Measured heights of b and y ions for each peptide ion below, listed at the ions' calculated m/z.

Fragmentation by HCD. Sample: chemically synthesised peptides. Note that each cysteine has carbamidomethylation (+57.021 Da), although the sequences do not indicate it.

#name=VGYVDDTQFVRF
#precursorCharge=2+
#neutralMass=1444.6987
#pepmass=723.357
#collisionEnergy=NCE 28
peak_mz I(rel) annotation
1027.484 1.00 y8
320.160 0.70 b3
1126.553 0.45 y9
912.457 0.27 y7
322.187 0.25 y2
797.430 0.22 y6
568.324 0.18 y4
1346.638 0.16 y11
696.383 0.14 y5
421.256 0.13 y3
419.229 0.10 b4
166.086 0.08 y1
157.097 0.07 b2
1289.616 0.07 y10
534.256 0.06 b5
645.312 0.06 y10^2
563.780 0.04 y9^2
640.817 0.04 b11^2
649.283 0.04 b6
1025.457 0.02 b9
1124.526 0.02 b10

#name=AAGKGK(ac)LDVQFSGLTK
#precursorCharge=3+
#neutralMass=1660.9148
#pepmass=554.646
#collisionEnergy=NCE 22
peak_mz I(rel) annotation
652.366 1.00 y6
780.425 0.82 y7
760.428 0.58 y14^2
505.785 0.53 b10^2
392.222 0.51 b8^2
783.436 0.49 b8
441.756 0.42 b9^2
505.298 0.31 y5
555.325 0.22 b6
882.504 0.21 b9
440.250 0.19 y8^2
390.716 0.17 y7^2
879.493 0.17 y8
668.409 0.15 b7
143.081 0.14 b2
579.319 0.14 b11^2
554.306 0.12 y10^2
795.946 0.12 y15^2
994.520 0.10 y9
418.266 0.09 y4
248.160 0.06 y2
326.687 0.06 y6^2
334.708 0.06 b7^2
497.764 0.05 y9^2
1010.563 0.05 b10
278.166 0.04 b6^2
622.835 0.04 b12^2
147.113 0.03 y1
385.219 0.03 b5
758.412 0.03 b15^2
328.198 0.02 b4
651.346 0.02 b13^2
667.869 0.02 y12^2
707.888 0.02 b14^2

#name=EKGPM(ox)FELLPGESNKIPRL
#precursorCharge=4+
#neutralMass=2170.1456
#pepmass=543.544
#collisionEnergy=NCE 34
peak_mz I(rel) annotation
555.817 1.00 y10^2
385.256 0.23 y3
498.340 0.10 y4
507.291 0.10 y9^2
612.359 0.08 y11^2
827.510 0.07 y7
370.880 0.06 y10^3
1013.574 0.06 y9
1110.627 0.06 y10
626.435 0.04 y5
948.450 0.04 b8
740.478 0.03 y6
835.365 0.03 b7
132.102 0.02 y1
414.259 0.02 y7^2
478.780 0.02 y8^2
668.901 0.02 y12^2
956.552 0.02 y8
559.254 0.01 b5
706.323 0.01 b6

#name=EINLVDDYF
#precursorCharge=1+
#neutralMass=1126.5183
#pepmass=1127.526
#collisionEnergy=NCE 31
peak_mz I(rel) annotation
357.177 1.00 b3
470.261 0.41 b4
243.134 0.12 b2
569.329 0.07 b5
329.150 0.04 y2
684.356 0.02 b6
799.383 0.02 b7
962.447 0.02 b8
166.086 0.01 y1

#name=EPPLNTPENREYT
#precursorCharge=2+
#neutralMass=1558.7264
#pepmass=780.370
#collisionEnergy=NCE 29
peak_mz I(rel) annotation
908.411 1.00 y7
1009.458 0.48 y8
715.849 0.44 y12^2
1123.501 0.37 y9
1333.638 0.36 y11
667.323 0.19 y11^2
682.315 0.13 y5
227.103 0.10 b2
1236.585 0.09 y10
283.129 0.07 y2
568.273 0.05 y4
811.358 0.05 y6
120.066 0.04 y1
324.155 0.04 b3
652.330 0.04 b6
454.709 0.03 y7^2
437.239 0.02 b4
551.282 0.02 b5

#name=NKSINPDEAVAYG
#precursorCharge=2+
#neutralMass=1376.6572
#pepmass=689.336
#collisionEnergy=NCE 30
peak_mz I(rel) annotation
239.103 1.00 y2
969.464 0.69 b9
1139.569 0.60 b11
485.235 0.47 b9^2
1068.532 0.32 b10
449.717 0.30 b8^2
534.770 0.19 b10^2
557.304 0.19 b5
310.140 0.17 y3
898.427 0.17 b8
243.145 0.08 b2
443.261 0.08 b4
570.288 0.08 b11^2
769.384 0.06 b7
385.196 0.05 b7^2
821.368 0.04 y8
330.177 0.03 b3

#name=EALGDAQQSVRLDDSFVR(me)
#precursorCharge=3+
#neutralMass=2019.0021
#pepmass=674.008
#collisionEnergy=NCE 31
peak_mz I(rel) annotation
853.926 1.00 y15^2
767.902 0.43 y13^2
910.469 0.31 y16^2
825.416 0.28 y14^2
668.354 0.22 y11^2
732.384 0.21 y12^2
201.087 0.16 b2
604.325 0.14 y10^2
522.303 0.12 y4
511.275 0.06 y8^2
637.330 0.05 y5
189.135 0.04 y1
560.809 0.04 y9^2
752.357 0.02 y6
865.441 0.02 y7
945.987 0.02 y17^2
314.171 0.01 b3

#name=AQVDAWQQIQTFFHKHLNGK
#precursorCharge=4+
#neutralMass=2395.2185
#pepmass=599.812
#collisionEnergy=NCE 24
peak_mz I(rel) annotation
200.103 1.00 b2
733.048 0.93 y18^3
678.862 0.86 y11^2
735.404 0.81 y12^2
799.434 0.76 y13^2
863.463 0.37 y14^2
700.025 0.33 y17^3
614.833 0.29 y10^2
485.235 0.22 b5
638.004 0.22 y15^3
299.171 0.17 b3
661.683 0.17 y16^3
671.315 0.17 b6
927.432 0.16 b8
956.502 0.13 y15^2
564.309 0.11 y9^2
992.021 0.10 y16^2
414.198 0.08 b4
575.978 0.08 y14^3
490.605 0.06 y12^3
568.320 0.06 y5
1049.535 0.06 y17^2
533.291 0.05 y13^3
318.177 0.04 y3
452.911 0.04 y11^3
490.775 0.04 y8^2
696.415 0.04 y6
204.134 0.02 y2
417.241 0.02 y7^2
431.261 0.02 y4
833.474 0.02 y7
980.542 0.01 y8
983.490 0.01 b16^2
1040.516 0.01 b9